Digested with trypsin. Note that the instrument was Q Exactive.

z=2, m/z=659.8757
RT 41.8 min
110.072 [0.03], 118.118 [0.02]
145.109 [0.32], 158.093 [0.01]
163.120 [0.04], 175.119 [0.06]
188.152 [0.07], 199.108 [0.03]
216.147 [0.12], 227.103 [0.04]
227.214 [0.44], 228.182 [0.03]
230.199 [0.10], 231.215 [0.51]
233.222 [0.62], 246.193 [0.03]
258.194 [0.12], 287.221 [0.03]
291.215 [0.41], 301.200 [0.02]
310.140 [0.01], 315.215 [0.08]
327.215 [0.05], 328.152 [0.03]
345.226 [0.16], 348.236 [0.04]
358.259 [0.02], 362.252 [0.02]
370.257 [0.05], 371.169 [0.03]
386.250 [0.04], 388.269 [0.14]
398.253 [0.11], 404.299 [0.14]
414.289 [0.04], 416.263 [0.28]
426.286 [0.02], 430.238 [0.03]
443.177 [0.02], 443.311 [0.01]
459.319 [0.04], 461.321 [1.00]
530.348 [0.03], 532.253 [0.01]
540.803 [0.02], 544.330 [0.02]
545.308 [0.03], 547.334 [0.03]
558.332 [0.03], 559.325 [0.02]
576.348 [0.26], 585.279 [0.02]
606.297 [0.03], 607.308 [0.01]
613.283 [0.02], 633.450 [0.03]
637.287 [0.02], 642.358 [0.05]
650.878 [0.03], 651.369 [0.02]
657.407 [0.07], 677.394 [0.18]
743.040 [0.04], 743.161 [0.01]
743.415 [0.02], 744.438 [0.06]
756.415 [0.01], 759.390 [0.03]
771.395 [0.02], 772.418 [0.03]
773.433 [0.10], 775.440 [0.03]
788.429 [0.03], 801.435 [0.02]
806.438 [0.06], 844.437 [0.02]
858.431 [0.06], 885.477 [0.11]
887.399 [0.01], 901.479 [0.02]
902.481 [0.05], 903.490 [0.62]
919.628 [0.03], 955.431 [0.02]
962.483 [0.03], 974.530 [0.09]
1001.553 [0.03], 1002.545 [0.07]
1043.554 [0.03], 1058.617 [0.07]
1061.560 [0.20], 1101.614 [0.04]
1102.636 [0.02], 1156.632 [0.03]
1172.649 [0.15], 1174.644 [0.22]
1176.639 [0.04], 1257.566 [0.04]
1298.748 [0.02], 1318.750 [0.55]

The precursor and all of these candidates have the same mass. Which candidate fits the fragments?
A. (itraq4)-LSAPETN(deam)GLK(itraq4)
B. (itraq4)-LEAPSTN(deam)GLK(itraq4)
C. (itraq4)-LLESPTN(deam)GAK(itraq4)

Candidate A. The matched b and y ions number 14 for A, 10 for B and 4 for C.

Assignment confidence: secure, 99%
Ion assignments: 291.22 -> y1, 404.30 -> y2, 461.32 -> y3, 576.35 -> y4, 677.39 -> y5, 806.44 -> y6, 903.49 -> y7, 974.53 -> y8, 1061.56 -> y9, 258.19 -> b1, 345.23 -> b2, 416.26 -> b3, 642.36 -> b5, 858.43 -> b7, 443.31 -> y3-H2O, 559.33 -> y4-NH3, 788.43 -> y6-H2O, 885.48 -> y7-H2O, 1043.55 -> y9-H2O, 327.22 -> b2-H2O, 398.25 -> b3-H2O, 230.20 -> a1, 388.27 -> a3, 651.37 -> precursor-NH3²⁺, 1318.75 -> precursor, 199.11 -> PE-CO internal, 227.10 -> PE internal, 310.14 -> PET-H2O internal, 328.15 -> PET internal, 443.18 -> PETN(deam) internal, 613.28 -> PETN(deam)GL internal, 145.11 -> cleaved tag